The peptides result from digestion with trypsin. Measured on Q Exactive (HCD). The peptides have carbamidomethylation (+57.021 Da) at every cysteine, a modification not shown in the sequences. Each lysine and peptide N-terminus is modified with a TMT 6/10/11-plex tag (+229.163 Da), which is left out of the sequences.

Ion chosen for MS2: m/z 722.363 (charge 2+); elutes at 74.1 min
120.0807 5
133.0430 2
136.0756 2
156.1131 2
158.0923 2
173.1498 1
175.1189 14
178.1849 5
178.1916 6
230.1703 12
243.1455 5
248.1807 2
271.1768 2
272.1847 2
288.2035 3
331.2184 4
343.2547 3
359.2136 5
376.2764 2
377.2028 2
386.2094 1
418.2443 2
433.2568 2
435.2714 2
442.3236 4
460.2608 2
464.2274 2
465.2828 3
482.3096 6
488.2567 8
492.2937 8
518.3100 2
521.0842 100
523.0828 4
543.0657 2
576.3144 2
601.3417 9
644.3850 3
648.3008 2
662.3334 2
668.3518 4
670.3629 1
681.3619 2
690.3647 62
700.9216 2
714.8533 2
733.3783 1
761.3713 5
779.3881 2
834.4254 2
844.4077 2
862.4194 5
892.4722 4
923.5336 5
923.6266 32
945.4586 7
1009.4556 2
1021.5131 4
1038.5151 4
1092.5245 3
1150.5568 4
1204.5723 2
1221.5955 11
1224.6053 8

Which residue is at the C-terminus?
Arginine (R).

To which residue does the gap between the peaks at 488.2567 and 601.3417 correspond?
The peaks are 113.0850 apart, matching leucine or isoleucine (L/I) with residue mass 113.0841.

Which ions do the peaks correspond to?
175.1189 [y1] | 288.2035 [y2] | 435.2714 [y3] | 359.2136 [b1] | 488.2567 [b2] | 601.3417 [b3] | 761.3713 [b4] | 862.4194 [b5] | 1009.4556 [b6] | 158.0923 [y1-17] | 271.1768 [y2-17] | 418.2443 [y3-17] | 518.3100 [y4-64] | 779.3881 [y6-64] | 892.4722 [y7-64] | 1021.5131 [y8-64] | 844.4077 [b5-18] | 945.4586 [b6-64] | 1092.5245 [b7-64] | 331.2184 [a1] | 460.2608 [a2] | 733.3783 [a4] | 834.4254 [a5] | 690.3647 [p-64^2] | 120.0807 [immonium F] | 133.0430 [immonium C(cam)] | 230.1703 [intact tag]

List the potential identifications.
EELCTM[Oxidation]FIR
Estimated probability: 99%

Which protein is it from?
Apolipoprotein B-100 (APOB, P04114), residues 4214 to 4222.